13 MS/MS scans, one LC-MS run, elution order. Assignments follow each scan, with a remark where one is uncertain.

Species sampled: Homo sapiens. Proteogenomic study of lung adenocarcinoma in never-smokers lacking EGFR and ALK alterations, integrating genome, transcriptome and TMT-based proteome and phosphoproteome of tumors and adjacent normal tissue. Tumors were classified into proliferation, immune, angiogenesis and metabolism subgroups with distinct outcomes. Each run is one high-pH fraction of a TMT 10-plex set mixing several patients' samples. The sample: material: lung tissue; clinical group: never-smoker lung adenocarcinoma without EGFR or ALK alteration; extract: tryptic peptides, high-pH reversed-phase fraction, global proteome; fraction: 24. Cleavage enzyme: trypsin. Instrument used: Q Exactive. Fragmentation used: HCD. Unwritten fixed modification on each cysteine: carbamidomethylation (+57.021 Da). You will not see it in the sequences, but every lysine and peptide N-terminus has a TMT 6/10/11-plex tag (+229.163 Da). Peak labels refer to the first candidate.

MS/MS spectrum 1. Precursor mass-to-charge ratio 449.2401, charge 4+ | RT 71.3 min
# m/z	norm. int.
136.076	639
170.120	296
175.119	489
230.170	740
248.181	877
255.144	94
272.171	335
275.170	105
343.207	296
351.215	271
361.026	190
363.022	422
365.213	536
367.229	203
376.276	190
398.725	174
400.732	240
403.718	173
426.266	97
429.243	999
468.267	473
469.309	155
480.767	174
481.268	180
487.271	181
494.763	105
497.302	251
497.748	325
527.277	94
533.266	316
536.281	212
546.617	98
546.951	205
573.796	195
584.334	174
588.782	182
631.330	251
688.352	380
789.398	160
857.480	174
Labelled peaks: y1 at 175.12 | y2 at 272.17 | y7(2+) at 403.72 | y9(2+) at 497.75 | y10(2+) at 533.27 | b5(2+) at 365.21 | b6(2+) at 400.73 | b7 at 857.48 | b7(2+) at 429.24 | b8(2+) at 494.76 | b10(2+) at 573.80 | y2-NH3 at 255.14 | y4-NH3 at 468.27 | y5-NH3 at 631.33 | y6-NH3 at 688.35 | y7-NH3 at 789.40 | y11-NH3(2+) at 588.78 | b2-NH3 at 426.27 | b3-NH3 at 497.30 | b4-NH3 at 584.33 | b9-H2O(2+) at 536.28 | immonium Y at 136.08 | tag ion at 230.17
Possible identities:
1. RGASQAGMTGYGRPR (0.99)
Calculated monoisotopic mass: 1792.9318 Da
Source protein: Transgelin (TAGLN, Q01995)
Cleavage: one end was not made by the enzyme

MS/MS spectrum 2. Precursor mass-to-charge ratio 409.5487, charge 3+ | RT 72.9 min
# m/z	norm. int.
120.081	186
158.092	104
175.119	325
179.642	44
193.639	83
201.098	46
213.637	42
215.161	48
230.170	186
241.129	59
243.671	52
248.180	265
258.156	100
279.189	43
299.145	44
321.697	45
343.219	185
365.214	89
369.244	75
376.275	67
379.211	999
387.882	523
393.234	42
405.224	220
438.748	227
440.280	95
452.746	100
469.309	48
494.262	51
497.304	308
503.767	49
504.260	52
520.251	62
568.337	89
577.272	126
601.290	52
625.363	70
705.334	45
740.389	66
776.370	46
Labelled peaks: y1 at 175.12 | b1(2+) at 193.64 | b5(2+) at 321.70 | b6(2+) at 379.21 | b7(2+) at 452.75 | y1-NH3 at 158.09 | y2-CH4SO at 258.16 | y3-CH4SO at 405.22 | y4-CH4SO at 520.25 | y5-CH4SO at 577.27 | y7-CH4SO at 705.33 | y8-CH4SO at 776.37 | b2-NH3 at 440.28 | b3-NH3 at 497.30 | b4-NH3 at 568.34 | b5-NH3 at 625.36 | b6-NH3 at 740.39 | precursor-CH4SO(3+) at 387.88 | immonium F at 120.08 | tag ion at 230.17
Possible identities:
1. RAGAGDFM(ox)R isolated at M+1 (0.99)
Calculated monoisotopic mass: 1224.6236 Da
Source protein: Peptidyl-prolyl cis-trans isomerase FKBP10 (FKBP10, Q96AY3)

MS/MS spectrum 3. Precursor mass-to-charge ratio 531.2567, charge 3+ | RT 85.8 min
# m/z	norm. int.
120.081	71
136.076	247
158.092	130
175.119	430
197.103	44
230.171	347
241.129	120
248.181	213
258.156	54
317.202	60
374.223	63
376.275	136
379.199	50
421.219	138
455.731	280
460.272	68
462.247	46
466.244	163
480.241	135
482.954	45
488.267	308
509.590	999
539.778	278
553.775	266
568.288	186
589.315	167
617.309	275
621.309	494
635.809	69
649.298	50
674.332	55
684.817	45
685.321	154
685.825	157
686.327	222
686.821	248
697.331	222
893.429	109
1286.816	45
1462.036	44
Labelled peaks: y1 at 175.12 | b1 at 317.20 | b2 at 374.22 | b3 at 488.27 | b4 at 617.31 | b5 at 674.33 | b7(2+) at 480.24 | b8(2+) at 553.78 | y1-NH3 at 158.09 | y2-CH4SO at 258.16 | y3-CH4SO at 421.22 | y4-CH4SO at 568.29 | y5-CH4SO at 697.33 | a3 at 460.27 | a4 at 589.32 | precursor-CH4SO(3+) at 509.59 | immonium F at 120.08 | immonium Y at 136.08 | tag ion at 230.17
Possible identities:
1. SGNEGREFYM(ox)R isolated at M+1 (0.99)
Calculated monoisotopic mass: 1589.7459 Da
Source protein: Fibulin-5 (FBLN5, Q9UBX5)

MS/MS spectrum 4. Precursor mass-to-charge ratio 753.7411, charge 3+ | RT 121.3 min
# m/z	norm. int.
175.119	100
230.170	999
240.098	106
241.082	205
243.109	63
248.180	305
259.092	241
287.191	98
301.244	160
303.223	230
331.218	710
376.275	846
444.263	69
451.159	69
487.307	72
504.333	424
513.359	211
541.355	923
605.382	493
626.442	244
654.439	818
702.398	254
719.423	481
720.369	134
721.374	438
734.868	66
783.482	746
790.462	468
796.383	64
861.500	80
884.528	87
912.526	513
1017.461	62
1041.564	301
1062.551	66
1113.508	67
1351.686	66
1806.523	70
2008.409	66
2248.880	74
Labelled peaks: y1 at 376.28 | y2 at 504.33 | y3 at 605.38 | y4 at 719.42 | y5 at 790.46 | y6 at 861.50 | b1 at 331.22 | b3 at 541.36 | b4 at 654.44 | b5 at 783.48 | b6 at 912.53 | b7 at 1041.56 | y2-NH3 at 487.31 | y4-NH3 at 702.40 | a1 at 303.22 | a3 at 513.36 | a4 at 626.44 | a6 at 884.53 | int(EE-H2O) at 241.08 | int(QN) at 243.11 | int(EE) at 259.09 | tag ion at 230.17
Possible identities:
1. TPIIEEEQNNAANTQK isolated at M+1 (0.98)
Calculated monoisotopic mass: 2257.1956 Da
Source protein: Oxidation resistance protein 1 (OXR1, Q8N573)

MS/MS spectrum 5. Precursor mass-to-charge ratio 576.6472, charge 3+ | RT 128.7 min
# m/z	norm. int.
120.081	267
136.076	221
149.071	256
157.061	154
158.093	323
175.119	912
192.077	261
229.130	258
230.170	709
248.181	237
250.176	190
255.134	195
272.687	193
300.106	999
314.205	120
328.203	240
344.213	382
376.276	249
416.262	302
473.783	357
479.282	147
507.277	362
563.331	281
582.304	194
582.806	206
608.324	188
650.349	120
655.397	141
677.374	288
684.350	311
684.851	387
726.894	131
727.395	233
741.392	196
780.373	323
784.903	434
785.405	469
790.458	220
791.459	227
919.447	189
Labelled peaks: y1 at 175.12 | y4 at 416.26 | y5 at 563.33 | y6 at 677.37 | y7 at 790.46 | y8(2+) at 473.78 | b1 at 344.21 | b2 at 507.28 | b3 at 608.32 | b5 at 780.37 | b8(2+) at 582.30 | b10(2+) at 684.35 | y1-NH3 at 158.09 | y2-NH3 at 229.13 | b6-NH3 at 919.45 | a2 at 479.28 | immonium F at 120.08 | immonium Y at 136.08 | tag ion at 230.17 | b8(2+) M+1 at 582.81 | b10(2+) M+1 at 684.85 | y7 M+1 at 791.46
Possible identities:
1. NYTGDRLNFGLAR isolated at M+2 (0.99)
Calculated monoisotopic mass: 1724.9161 Da
Source protein: Triokinase/FMN cyclase (TKFC, Q3LXA3)

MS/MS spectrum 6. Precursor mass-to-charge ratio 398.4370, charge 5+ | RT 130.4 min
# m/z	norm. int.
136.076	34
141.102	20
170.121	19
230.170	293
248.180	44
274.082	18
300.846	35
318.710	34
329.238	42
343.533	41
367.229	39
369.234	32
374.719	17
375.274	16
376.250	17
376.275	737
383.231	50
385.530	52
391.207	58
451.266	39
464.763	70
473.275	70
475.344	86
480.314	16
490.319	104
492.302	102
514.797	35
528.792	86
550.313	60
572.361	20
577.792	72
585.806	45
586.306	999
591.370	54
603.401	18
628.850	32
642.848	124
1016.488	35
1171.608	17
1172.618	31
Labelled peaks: y1 at 376.28 | y2 at 475.34 | b1 at 367.23 | b2 at 480.31 | b3(2+) at 318.71 | b4(2+) at 383.23 | b5(2+) at 464.76 | b6(2+) at 528.79 | b7 at 1171.61 | b7(2+) at 586.31 | b7(3+) at 391.21 | b8(2+) at 642.85 | y3-NH3 at 572.36 | b4-NH3(2+) at 374.72 | b7-NH3(2+) at 577.79 | immonium Y at 136.08 | tag ion at 230.17 | b7 M+1 at 1172.62
Possible identities:
1. HLREYQDLLNVK isolated at M+2 (0.99)
Calculated monoisotopic mass: 1985.1464 Da

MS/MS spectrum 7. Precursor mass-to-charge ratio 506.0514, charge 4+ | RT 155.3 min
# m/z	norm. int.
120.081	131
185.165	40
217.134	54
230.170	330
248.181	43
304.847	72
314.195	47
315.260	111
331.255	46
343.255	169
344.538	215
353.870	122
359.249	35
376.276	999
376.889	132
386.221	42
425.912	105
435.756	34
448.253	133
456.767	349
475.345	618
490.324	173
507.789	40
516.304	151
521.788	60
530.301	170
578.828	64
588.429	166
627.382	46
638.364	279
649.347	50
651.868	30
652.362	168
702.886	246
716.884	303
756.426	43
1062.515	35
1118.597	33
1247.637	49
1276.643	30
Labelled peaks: y1 at 376.28 | y2 at 475.35 | y3 at 588.43 | b1 at 343.26 | b2 at 490.32 | b3 at 627.38 | b3(2+) at 314.20 | b4 at 756.43 | b5(2+) at 456.77 | b5(3+) at 304.85 | b6(2+) at 530.30 | b6(3+) at 353.87 | b7(2+) at 578.83 | b7(3+) at 386.22 | b8(2+) at 652.36 | b9(2+) at 716.88 | y1-NH3 at 359.25 | b5-NH3(2+) at 448.25 | b6-NH3(2+) at 521.79 | a1 at 315.26 | immonium F at 120.08 | tag ion at 230.17
Possible identities:
1. IFHERFPFELVK isolated at M+1 (0.75)
2. IFHERFPFEIVK isolated at M+1 (0.25)
I/L variants: identical fragment masses.

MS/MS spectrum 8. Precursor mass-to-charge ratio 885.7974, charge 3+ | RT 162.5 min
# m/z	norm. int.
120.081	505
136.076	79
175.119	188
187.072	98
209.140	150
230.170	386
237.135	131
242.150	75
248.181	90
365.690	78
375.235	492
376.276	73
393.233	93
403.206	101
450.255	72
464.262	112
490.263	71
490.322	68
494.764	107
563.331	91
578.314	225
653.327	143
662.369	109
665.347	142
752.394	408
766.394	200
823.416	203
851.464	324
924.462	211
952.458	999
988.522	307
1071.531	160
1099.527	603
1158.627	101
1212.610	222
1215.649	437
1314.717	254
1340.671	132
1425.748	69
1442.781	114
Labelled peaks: y1 at 175.12 | y3 at 375.24 | y4 at 490.26 | y5 at 653.33 | y6 at 752.39 | y7 at 851.46 | y8 at 988.52 | y8(2+) at 494.76 | y10 at 1158.63 | y11 at 1215.65 | y12 at 1314.72 | y13 at 1442.78 | b1 at 393.23 | b2 at 450.26 | b3 at 578.31 | b4 at 665.35 | b5 at 766.39 | b6 at 823.42 | b7 at 952.46 | b8 at 1099.53 | b9 at 1212.61 | b10 at 1340.67 | y13-NH3 at 1425.75 | a7 at 924.46 | a8 at 1071.53 | int(GE) at 187.07 | int(HV-CO) at 209.14 | int(HV) at 237.14 | int(LQ) at 242.15 | immonium F at 120.08 | immonium Y at 136.08 | tag ion at 230.17
Possible identities:
1. YGQSTGEFLQVGGIHVVYDLSR isolated at M+1 (0.99)
Calculated monoisotopic mass: 2653.3703 Da
Source protein: 5'-nucleotidase (NT5E, P21589)

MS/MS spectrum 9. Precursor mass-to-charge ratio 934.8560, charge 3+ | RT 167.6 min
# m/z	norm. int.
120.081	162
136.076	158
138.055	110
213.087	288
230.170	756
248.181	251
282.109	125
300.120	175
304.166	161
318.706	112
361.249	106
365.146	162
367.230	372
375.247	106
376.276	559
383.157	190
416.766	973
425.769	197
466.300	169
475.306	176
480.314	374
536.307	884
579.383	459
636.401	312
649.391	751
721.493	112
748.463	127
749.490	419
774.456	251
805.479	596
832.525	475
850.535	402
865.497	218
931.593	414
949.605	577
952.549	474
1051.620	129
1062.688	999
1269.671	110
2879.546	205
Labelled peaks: y1 at 376.28 | y2 at 536.31 | y3 at 649.39 | y4 at 748.46 | y5 at 805.48 | y6 at 952.55 | y7 at 1051.62 | b1 at 367.23 | b2 at 480.31 | b3 at 579.38 | b4 at 636.40 | b4(2+) at 318.71 | b5 at 749.49 | b5(2+) at 375.25 | b6 at 850.54 | b6(2+) at 425.77 | b7 at 949.61 | b7(2+) at 475.31 | b8 at 1062.69 | b6-H2O at 832.53 | b6-H2O(2+) at 416.77 | b7-H2O at 931.59 | b7-H2O(2+) at 466.30 | a5 at 721.49 | int(PD) at 213.09 | int(PDS-H2O) at 282.11 | int(PDS) at 300.12 | int(VFG) at 304.17 | immonium F at 120.08 | tag ion at 230.17
Possible identities:
1. HLVGLTVIPDSTAGCVFGVICK isolated at M+1 (0.99)
Calculated monoisotopic mass: 2800.5385 Da
Source protein: Testis-expressed protein 10 (TEX10, Q9NXF1)

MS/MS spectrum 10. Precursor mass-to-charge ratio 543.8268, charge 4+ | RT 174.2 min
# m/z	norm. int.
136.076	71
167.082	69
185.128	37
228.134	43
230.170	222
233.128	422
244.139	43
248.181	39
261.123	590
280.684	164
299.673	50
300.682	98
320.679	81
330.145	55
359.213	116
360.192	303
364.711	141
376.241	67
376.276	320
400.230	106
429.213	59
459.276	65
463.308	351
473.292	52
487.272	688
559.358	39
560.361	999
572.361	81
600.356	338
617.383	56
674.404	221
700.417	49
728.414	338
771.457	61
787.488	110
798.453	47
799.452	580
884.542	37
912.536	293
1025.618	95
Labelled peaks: y1 at 376.28 | y2 at 463.31 | y3 at 560.36 | y3(2+) at 280.68 | y4 at 674.40 | y5 at 787.49 | b1 at 359.21 | b2 at 487.27 | b3 at 600.36 | b4 at 728.41 | b5 at 799.45 | b6 at 912.54 | b7 at 1025.62 | a2 at 459.28 | a3 at 572.36 | a4 at 700.42 | a5 at 771.46 | a6 at 884.54 | int(AL) at 185.13 | int(LN) at 228.13 | int(PY-CO) at 233.13 | int(PY) at 261.12 | int(PYV) at 360.19 | immonium Y at 136.08 | tag ion at 230.17
Possible identities:
1. EQLQALIPYVLNPSK isolated at M+1 (0.99)
Calculated monoisotopic mass: 2170.2767 Da
Source protein: Atlastin-3 (ATL3, Q6DD88)

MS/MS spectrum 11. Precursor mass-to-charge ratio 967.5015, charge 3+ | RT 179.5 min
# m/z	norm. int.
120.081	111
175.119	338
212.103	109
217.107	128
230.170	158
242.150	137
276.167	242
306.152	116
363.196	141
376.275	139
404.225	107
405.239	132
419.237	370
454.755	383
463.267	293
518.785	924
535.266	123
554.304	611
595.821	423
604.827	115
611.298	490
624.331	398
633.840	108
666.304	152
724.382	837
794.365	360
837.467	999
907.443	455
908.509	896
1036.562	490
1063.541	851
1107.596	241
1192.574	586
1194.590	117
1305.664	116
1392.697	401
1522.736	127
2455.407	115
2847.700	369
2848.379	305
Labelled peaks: y1 at 175.12 | y2 at 276.17 | y3 at 404.23 | y4 at 535.27 | y5 at 666.30 | y6 at 794.37 | y7 at 907.44 | y9 at 1063.54 | y10 at 1192.57 | y11 at 1305.66 | y12 at 1392.70 | b3 at 611.30 | b3(2+) at 306.15 | b4 at 724.38 | b5 at 837.47 | b5(2+) at 419.24 | b6 at 908.51 | b6(2+) at 454.76 | b7 at 1036.56 | b7(2+) at 518.79 | b8 at 1107.60 | b8(2+) at 554.30 | b9(2+) at 604.83 | b9-H2O(2+) at 595.82 | b10-H2O(2+) at 624.33 | int(LQ) at 242.15 | tag ion at 230.17
Possible identities:
1. HEDLLAQATGIESLEGVLQMMQTR isolated at M+1 (0.99)
Calculated monoisotopic mass: 2898.4782 Da
Source protein: Conserved oligomeric Golgi complex subunit 5 (COG5, Q9UP83)

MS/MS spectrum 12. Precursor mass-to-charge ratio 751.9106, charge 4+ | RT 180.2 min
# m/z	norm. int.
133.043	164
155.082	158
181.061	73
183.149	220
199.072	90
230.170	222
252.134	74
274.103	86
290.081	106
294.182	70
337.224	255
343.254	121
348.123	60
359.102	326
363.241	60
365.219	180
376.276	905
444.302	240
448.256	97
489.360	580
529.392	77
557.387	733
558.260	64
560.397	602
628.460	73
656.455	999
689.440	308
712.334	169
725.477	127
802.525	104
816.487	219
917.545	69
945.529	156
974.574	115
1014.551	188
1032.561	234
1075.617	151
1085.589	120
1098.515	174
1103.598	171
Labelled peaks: y1 at 376.28 | y2 at 489.36 | y3 at 560.40 | y4 at 689.44 | y5 at 802.53 | y6 at 917.55 | y7 at 974.57 | y8 at 1075.62 | b1 at 343.25 | b2 at 444.30 | b3 at 557.39 | b4 at 656.46 | b5 at 816.49 | b6 at 945.53 | b7 at 1032.56 | b8 at 1103.60 | b7-H2O at 1014.55 | b8-H2O at 1085.59 | a3 at 529.39 | a4 at 628.46 | int(PG) at 155.08 | int(PGP) at 252.13 | int(TGD) at 274.10 | int(CE) at 290.08 | int(TMD) at 348.12 | int(PGPI) at 365.22 | int(PITMD) at 558.26 | immonium C(cam) at 133.04 | tag ion at 230.17
Possible identities:
1. LTLVCESAPGPITMDLTGDLEALK isolated at M+2 (0.99)
Calculated monoisotopic mass: 3001.6121 Da
Source protein: Rho GDP-dissociation inhibitor 2 (ARHGDIB, P52566)

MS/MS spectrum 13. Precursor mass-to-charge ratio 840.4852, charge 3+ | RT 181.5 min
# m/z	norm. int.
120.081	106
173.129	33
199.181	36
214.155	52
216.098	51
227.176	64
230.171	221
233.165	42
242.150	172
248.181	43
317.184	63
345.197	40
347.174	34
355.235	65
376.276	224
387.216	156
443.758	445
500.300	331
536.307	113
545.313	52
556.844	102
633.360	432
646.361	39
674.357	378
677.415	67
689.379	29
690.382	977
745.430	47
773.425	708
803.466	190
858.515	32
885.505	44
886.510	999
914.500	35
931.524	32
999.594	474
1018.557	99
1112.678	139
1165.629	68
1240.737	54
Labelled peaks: y1 at 376.28 | y2 at 536.31 | y3 at 633.36 | y3(2+) at 317.18 | y4 at 690.38 | y5 at 803.47 | y6 at 931.52 | y7 at 1018.56 | y8 at 1165.63 | b1 at 345.20 | b3 at 545.31 | b4 at 674.36 | b5 at 773.43 | b6 at 886.51 | b7 at 999.59 | b8 at 1112.68 | b9 at 1240.74 | y6-NH3 at 914.50 | a4 at 646.36 | a5 at 745.43 | a6 at 858.52 | int(LI-CO) at 199.18 | int(LQ-CO) at 214.16 | int(SQ) at 216.10 | int(LI) at 227.18 | int(LQ) at 242.15 | int(ILQ) at 355.24 | immonium F at 120.08 | tag ion at 230.17
Possible identities:
1. DVTEVLILQLFSQIGPCK isolated at M+1 (0.99)
Calculated monoisotopic mass: 2517.4282 Da
Source protein: Nucleolysin TIAR (TIAL1, Q01085)